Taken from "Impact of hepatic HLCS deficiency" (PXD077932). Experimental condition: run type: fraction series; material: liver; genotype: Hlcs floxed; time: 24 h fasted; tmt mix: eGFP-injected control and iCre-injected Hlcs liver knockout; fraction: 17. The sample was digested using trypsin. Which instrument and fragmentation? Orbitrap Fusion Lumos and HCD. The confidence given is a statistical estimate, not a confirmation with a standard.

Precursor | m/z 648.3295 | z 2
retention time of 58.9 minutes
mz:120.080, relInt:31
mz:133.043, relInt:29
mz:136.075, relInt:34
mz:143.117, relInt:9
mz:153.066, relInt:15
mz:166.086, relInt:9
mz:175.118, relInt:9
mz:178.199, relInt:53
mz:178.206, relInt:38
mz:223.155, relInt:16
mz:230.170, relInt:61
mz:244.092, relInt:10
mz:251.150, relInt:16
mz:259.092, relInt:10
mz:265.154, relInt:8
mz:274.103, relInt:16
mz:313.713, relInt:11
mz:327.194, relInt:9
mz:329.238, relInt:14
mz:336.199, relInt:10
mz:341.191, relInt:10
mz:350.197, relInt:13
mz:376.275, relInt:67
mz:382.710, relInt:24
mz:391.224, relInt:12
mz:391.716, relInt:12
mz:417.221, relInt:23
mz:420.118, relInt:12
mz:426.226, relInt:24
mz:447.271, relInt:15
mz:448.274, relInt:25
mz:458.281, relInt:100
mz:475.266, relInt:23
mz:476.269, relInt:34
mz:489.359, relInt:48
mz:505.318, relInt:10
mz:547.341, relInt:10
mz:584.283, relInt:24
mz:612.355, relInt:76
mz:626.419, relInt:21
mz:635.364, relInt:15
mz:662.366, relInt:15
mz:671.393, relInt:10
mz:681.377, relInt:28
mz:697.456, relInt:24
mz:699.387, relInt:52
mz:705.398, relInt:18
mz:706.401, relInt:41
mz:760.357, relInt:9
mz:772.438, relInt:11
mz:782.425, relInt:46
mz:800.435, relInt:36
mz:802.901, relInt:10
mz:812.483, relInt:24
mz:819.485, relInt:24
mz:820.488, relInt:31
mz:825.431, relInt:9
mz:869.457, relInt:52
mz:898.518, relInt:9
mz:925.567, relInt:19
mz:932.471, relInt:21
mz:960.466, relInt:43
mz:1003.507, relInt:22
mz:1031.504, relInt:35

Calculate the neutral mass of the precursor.
Evaluating 2 × (m/z − 1.00728) gives 1294.644 Da.

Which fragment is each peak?
immonium F at 120.080, immonium C(cam) at 133.043, y(1) at 166.086, tag ion at 230.170, y(2) at 265.154, b(1) at 329.238, b(2) at 458.281, b(4) at 612.355, a(5) at 671.393, b(5)-H2O at 681.377, b(5) at 699.387, a(6) at 772.438, b(6)-H2O at 782.425, b(6) at 800.435, a(7) at 932.471, b(7) at 960.466, a(8) at 1003.507, b(8) at 1031.504

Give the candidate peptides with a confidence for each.
(+229.16)-VEPGSTC(+57.02)AVF (0.99)

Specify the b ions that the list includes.
b1, b2, b4, b5, b6, b7 and b8.

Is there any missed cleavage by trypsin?
Missed cleavages: none.

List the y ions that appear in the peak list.
y1 and y2.